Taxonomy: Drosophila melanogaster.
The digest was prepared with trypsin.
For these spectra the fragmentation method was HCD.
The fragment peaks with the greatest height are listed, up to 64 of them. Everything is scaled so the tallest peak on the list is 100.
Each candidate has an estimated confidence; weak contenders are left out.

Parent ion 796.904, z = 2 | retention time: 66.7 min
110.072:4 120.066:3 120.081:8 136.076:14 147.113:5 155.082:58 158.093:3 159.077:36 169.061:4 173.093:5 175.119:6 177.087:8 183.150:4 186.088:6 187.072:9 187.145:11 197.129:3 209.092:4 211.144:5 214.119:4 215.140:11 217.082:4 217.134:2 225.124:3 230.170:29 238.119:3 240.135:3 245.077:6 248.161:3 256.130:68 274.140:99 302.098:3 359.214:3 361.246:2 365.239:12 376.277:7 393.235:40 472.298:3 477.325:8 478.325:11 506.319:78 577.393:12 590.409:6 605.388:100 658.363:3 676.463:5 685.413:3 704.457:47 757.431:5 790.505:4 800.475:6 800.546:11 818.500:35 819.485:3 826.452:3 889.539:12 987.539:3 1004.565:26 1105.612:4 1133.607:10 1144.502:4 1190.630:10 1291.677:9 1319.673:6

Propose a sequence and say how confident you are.
- [TMT6plex]-YLVVNADEGEPGT (almost certain)

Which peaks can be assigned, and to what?
mz,ion
605.388,b3
274.140,y3
506.319,b2
256.130,y3-H2O
155.082,PG internal
704.457,b4
393.235,b1
159.077,y2-H2O
818.500,b5
230.170,whole tag
1004.565,b7
136.076,Y immonium
577.393,a3
889.539,b6
365.239,a1
478.325,a2
1190.630,b9
1133.607,b8
187.072,AD internal
1291.677,a10
177.087,y2
245.077,DE internal
186.088,NA internal
1319.673,b10
676.463,a4
790.505,a5
214.119,VN internal
1105.612,a8
217.082,DE-CO internal
302.098,DEG internal
120.066,y1
158.093,NA-CO internal
987.539,b7-NH3

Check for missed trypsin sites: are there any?
No missed sites.

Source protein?
NADH dehydrogenase [ubiquinone] flavoprotein 1, mitochondrial (ND-51, Q9VMI3), residues 127 to 139.

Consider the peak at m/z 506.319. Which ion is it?
m/z 506.319, ion b2, the first 2 residues (YL), charge 1+.

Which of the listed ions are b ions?
b1, b2, b3, b4, b5, b6, b7, b8, b9 and b10.